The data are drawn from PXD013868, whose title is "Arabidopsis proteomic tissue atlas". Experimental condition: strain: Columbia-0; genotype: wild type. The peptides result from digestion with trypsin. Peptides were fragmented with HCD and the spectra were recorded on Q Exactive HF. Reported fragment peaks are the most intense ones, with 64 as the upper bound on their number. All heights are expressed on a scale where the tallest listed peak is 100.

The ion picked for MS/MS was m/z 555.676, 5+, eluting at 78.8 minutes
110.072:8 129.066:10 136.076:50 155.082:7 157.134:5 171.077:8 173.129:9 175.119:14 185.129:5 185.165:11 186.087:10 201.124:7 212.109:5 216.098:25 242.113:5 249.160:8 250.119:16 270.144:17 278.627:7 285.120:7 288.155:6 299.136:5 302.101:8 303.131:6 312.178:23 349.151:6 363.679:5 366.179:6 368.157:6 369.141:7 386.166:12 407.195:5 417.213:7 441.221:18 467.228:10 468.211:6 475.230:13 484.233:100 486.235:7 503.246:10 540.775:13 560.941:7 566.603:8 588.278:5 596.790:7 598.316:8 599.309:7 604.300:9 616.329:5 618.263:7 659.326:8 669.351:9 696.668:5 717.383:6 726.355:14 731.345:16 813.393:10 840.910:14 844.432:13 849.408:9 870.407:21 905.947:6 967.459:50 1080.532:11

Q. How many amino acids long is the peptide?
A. 25 residues long.

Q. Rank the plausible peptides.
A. TNSTVLANYIEDHHVLPGSGIDEHR (prob. 0.99)

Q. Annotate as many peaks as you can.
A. 110.072 imm(H) | 136.076 imm(Y) | 155.082 internal PG | 157.134 internal LA-CO | 173.129 internal TV-CO | 175.119 y1 | 185.129 internal LA | 186.087 y4 3+ | 201.124 internal TV | 212.109 y3-H2O 2+ | 216.098 b2 | 242.113 internal PGS | 270.144 internal STV-H2O | 278.627 y4 2+ | 285.120 b3-H2O | 288.155 internal STV | 299.136 internal PGSG | 303.131 b3 | 312.178 y2 | 349.151 internal ANY | 363.679 y6 2+ | 386.166 b4-H2O | 407.195 y7 2+ | 441.221 y3 | 475.230 y9-H2O 2+ | 484.233 y9 2+ | 503.246 b5 | 540.775 y10 2+ | 566.603 y15 3+ | 598.316 b6-H2O | 599.309 b6-NH3 | 604.300 y16 3+ | 616.329 b6 | 669.351 b7-H2O | 696.668 y18 3+ | 726.355 y6 | 813.393 y7 | 849.408 y15 2+ | 870.407 y8 | 905.947 y16 2+ | 967.459 y9

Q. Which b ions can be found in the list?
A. b2, b3, b5 and b6.